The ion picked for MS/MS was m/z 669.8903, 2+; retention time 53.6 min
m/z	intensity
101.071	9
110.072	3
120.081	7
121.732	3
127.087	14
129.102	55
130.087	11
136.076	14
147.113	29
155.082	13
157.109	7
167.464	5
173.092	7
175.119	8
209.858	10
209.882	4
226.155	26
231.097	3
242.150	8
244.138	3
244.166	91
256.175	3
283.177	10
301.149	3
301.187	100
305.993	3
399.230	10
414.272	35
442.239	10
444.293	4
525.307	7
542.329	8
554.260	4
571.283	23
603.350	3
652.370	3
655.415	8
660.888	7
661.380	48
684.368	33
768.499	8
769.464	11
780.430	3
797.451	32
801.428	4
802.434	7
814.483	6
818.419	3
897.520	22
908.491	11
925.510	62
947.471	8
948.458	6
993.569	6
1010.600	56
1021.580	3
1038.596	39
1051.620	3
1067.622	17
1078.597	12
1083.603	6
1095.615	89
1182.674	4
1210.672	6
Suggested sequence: RVGEEILQLGPK - 99%
PTMs: none
Calculated mass: 1337.7667 Da
Precursor mass error: -0.5 ppm
Share of listed intensity explained: 85%
Bond coverage: 10 of 11
Protein: Hydroxymethylpyrimidine/phosphomethylpyrimidine kinase (thiD, Q186F5)
Location: 161-172
Neutral mass: 1337.766 Da
Residues whose order the peaks leave open: G3-E4
Fragment assignments:
101.071,imm. Q
127.087,int(GP-CO)
129.102,y(1)-H2O
130.087,y(1)-NH3
147.113,y(1)
155.082,int(GP)
226.155,y(2)-H2O
242.150,int(LQ)
244.166,y(2)
256.175,b(2)
283.177,y(3)-H2O
301.187,y(3)
399.230,b(7)²⁺
414.272,y(4)
442.239,b(4)
525.307,y(5)-NH3
542.329,y(5)
554.260,b(5)-NH3
571.283,b(5)
655.415,y(6)
660.888,p-H2O²⁺
661.380,p-NH3²⁺
684.368,b(6)
768.499,y(7)
780.430,b(7)-NH3
797.451,b(7)
897.520,a(8)
908.491,b(8)-NH3
925.510,b(8)
1010.600,a(9)
1038.596,b(9)
1067.622,a(10)
1078.597,b(10)-NH3
1083.603,y(10)
1095.615,b(10)
1182.674,y(11)

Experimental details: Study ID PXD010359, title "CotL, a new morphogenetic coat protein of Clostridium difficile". The sample was taken from Clostridioides difficile 630. Conditions of this sample: strain: 630; material: spores; extract: total spore proteins, urea 8 M. Digestion was done with trypsin. Spectra from Q Exactive HF, fragmentation method HCD.